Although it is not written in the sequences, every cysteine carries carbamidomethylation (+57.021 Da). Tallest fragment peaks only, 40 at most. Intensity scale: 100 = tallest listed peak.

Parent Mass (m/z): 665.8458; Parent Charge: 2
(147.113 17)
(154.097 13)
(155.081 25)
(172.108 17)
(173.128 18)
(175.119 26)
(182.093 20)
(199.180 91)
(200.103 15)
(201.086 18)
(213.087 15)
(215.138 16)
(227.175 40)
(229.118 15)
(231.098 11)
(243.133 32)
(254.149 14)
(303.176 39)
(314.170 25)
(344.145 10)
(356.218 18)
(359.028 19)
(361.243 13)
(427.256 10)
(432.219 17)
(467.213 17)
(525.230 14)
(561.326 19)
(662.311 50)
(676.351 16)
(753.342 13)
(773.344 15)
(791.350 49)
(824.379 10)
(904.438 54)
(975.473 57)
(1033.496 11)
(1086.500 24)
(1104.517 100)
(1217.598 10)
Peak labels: 175.119 y1; 303.176 y2; 432.219 y3; 662.311 y5; 791.350 y6; 904.438 y7; 975.473 y8; 1104.517 y9; 1217.598 y10; 227.175 b2; 356.218 b3; 427.256 b4; 773.344 y6-H2O; 1086.500 y9-H2O; 199.180 a2; 201.086 int(EA); 213.087 int(ET-H2O); 215.138 int(IE-CO); 231.098 int(ET); 243.133 int(IE); 314.170 int(IEA)
Best hit: IIEALETEEQR
Conf.: very strong, 99%
Modifications: none; Theoretical neutral mass: 1329.6776 Da; Precursor error: -0.4 ppm; Matched intensity: 71%; Backbone bonds with an ion: 9 of 10; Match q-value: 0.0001; Organism: Madurella mycetomatis; Neutral mass: 1329.677 Da; Stretches of unproven order: T7-E8

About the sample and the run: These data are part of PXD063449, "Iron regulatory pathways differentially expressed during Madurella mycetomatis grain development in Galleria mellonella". Species sampled: Madurella mycetomatis. Sample details: strain: MM55; material: mycelia; treatment: iron limitation; time: 7 days; medium: iron-deplete yeast nitrogen base with glucose and glutamine, pH 6.5; extract: SDS lysate, FASP tryptic digest. Digestion: trypsin. Setup: Q Exactive, HCD.